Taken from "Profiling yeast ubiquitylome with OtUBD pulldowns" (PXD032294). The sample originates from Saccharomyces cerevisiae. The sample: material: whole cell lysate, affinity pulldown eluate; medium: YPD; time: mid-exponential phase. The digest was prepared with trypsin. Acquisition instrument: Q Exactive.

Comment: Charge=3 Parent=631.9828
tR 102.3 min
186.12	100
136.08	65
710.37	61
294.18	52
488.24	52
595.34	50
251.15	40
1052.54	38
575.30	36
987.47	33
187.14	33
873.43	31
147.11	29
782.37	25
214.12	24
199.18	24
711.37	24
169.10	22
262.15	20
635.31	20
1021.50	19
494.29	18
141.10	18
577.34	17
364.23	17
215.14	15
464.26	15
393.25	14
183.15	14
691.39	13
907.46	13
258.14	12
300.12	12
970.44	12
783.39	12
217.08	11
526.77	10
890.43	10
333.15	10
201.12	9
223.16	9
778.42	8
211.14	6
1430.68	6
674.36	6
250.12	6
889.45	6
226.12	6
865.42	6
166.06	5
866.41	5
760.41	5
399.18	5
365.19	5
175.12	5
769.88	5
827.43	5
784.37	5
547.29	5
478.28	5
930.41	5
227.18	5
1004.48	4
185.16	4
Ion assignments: 186.12: a2; 136.08: imm. Y; 710.37: y6; 294.18: y2; 595.34: y5; 251.15: internal IH; 987.47: y8; 873.43: y7; 147.11: y1; 214.12: b2; 1021.50: b9; 494.29: y4; 577.34: b5; 364.23: internal IHL; 464.26: b4; 393.25: y3; 691.39: b6; 907.46: b8; 970.44: y8-NH3; 217.08: internal SE; 890.43: y15²⁺; 201.12: internal TV; 223.16: internal IH-CO; 778.42: b7; 1430.68: y12; 674.36: b6-NH3; 889.45: b8-H2O; 865.42: b15-H2O²⁺; 760.41: b7-H2O; 365.19: internal HLN; 784.37: y13²⁺; 478.28: internal IHLN; 1004.48: b9-NH3
Best match: NVIHLNSENYDTTVFK - 0.99
Formula: C84H128N22O28 | Error: -0.1 ppm | Intensity explained: 61% | Bonds covered: 15 of 15 | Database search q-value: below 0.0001 | From protein: GTPase-activating protein BEM2/IPL2 (BEM2, P39960) | Position in protein: 214-229 | Organism: Saccharomyces cerevisiae | Measured neutral mass: 1892.927 Da